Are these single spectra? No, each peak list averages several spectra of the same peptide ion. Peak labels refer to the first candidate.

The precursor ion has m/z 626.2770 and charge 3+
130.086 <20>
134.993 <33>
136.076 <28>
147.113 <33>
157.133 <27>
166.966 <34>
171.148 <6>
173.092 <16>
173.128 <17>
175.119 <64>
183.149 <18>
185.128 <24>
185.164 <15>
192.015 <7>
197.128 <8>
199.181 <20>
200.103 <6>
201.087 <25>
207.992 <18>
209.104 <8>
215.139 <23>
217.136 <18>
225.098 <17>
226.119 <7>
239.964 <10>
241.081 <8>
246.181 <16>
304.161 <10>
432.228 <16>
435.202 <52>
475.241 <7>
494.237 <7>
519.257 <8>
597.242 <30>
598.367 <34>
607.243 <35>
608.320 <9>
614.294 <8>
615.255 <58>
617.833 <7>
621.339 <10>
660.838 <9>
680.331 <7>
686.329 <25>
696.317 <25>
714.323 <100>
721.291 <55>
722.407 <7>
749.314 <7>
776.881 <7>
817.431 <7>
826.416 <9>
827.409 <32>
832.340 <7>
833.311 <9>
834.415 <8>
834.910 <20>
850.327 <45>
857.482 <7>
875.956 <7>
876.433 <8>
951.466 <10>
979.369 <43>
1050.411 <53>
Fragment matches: b7 at 714.32, y1 at 175.12, b6 at 615.26, y6 at 721.29, y9 at 1050.41, y3 at 435.20, y7 at 850.33, y8 at 979.37, y5 at 607.24, b8 at 827.41, b6-H2O at 597.24, internal IA-CO at 157.13, internal AE at 201.09, b7-H2O at 696.32, a7 at 686.33, internal IA at 185.13, b2 at 225.10, internal AE-CO at 173.09, y2 at 304.16, y7-NH3 at 833.31, b5-H2O at 494.24
Sequence: HSLSSCVIAEENGDMER (99%)
Modified residues: none | Monoisotopic mass: 1875.8091 Da | Bond coverage: 11 of 16 | From protein: Metalloprotease PmbA (pmbA, P0AFK0) | Location: 187-203 | Organism: Escherichia coli

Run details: Species of origin: Escherichia coli. The fragments were produced by HCD.